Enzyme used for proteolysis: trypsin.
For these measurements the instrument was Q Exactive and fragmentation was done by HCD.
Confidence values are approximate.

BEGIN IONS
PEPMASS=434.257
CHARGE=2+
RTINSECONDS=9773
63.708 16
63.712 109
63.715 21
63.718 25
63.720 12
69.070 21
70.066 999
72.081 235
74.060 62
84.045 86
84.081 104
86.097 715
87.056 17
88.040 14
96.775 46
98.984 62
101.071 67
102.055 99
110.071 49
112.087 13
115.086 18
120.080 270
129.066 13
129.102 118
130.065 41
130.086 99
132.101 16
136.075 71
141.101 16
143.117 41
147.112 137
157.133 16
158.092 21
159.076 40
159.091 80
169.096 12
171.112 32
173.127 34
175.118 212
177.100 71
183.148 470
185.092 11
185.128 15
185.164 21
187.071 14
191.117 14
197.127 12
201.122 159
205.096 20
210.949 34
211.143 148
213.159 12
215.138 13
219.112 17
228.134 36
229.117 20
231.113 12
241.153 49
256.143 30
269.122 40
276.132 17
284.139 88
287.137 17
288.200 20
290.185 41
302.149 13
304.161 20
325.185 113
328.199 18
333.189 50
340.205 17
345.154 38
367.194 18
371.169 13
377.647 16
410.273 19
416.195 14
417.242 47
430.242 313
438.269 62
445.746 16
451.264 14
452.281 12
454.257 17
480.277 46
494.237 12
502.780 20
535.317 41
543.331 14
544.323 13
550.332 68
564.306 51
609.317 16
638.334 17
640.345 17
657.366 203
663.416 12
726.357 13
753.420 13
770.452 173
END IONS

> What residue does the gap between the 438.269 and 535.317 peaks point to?
The observed gap, 97.048, agrees with the residue mass of proline (P), 97.053.

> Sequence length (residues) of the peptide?
7 amino acid residues.

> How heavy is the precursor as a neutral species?
866.499 Da, where the mass equals 2 times (m/z − 1.00728).

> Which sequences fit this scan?
PLNLPWK (0.98)

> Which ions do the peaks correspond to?
ion	m/z
immonium P	70.066
immonium K-NH3	84.081
immonium L/I	86.097
immonium N	87.056
y1-H2O	129.102
y1-NH3	130.086
y1	147.112
immonium W	159.091
a2	183.148
b2	211.143
LN internal	228.134
PW-CO internal	256.143
PW internal	284.139
b3	325.185
y2	333.189
a4	410.273
y3	430.242
b4	438.269
b5	535.317
y5-NH3	640.345
y5	657.366
y6-NH3	753.420
y6	770.452

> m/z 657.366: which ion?
At m/z 657.366 the ion is y5, which denotes the last 5 residues (NLPWK), charge 1+.